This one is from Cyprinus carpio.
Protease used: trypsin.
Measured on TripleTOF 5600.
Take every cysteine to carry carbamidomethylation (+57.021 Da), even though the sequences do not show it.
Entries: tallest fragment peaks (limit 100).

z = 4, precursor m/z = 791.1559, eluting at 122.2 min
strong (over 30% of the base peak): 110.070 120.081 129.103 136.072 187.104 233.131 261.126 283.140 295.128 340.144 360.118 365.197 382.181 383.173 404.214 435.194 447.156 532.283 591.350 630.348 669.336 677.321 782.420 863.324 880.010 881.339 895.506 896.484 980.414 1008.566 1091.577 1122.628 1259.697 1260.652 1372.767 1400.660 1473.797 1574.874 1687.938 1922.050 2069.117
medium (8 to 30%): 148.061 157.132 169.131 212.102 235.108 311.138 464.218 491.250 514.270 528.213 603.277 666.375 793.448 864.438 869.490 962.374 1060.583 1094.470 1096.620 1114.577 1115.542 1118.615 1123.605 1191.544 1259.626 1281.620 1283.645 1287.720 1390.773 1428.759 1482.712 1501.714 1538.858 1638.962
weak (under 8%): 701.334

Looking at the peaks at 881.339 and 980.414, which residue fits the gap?
That is a gap of 99.075, so it matches valine (V) (residue mass 99.068).

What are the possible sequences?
{"M[Oxidation]LSSPM[Oxidation]DSVLFYAITTLHNLLLHQEGAK": "confident"}

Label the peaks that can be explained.
110.070: imm(H); 120.081: imm(F); 129.103: y1-H2O+; 233.131: a2+; 235.108: int(YA); 261.126: b2+; 311.138: int(FY); 365.197: int(LHN); 404.214: y4+; 435.194: b4+; 447.156: int(SPM[Oxidation]D); 514.270: y5-H2O+; 532.283: y5+; 630.348: y11++; 669.336: y6+; 782.420: y7+; 863.324: b8-H2O+; 880.010: y16++; 881.339: b8+; 895.506: y8+; 980.414: b9+; 1008.566: y9+; 1122.628: y10+; 1259.697: y11+; 1372.767: y12+; 1473.797: y13+; 1574.874: y14+; 1687.938: y15+; 1922.050: y17+; 2069.117: y18+

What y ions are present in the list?
y4, y5, y6, y7, y8, y9, y10, y11, y12, y13, y14, y15, y16, y17 and y18.

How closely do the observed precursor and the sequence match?
Using the theoretical m/z of 791.1557, one obtains an error of +0.3 ppm.

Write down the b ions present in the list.
b2, b4, b8 and b9.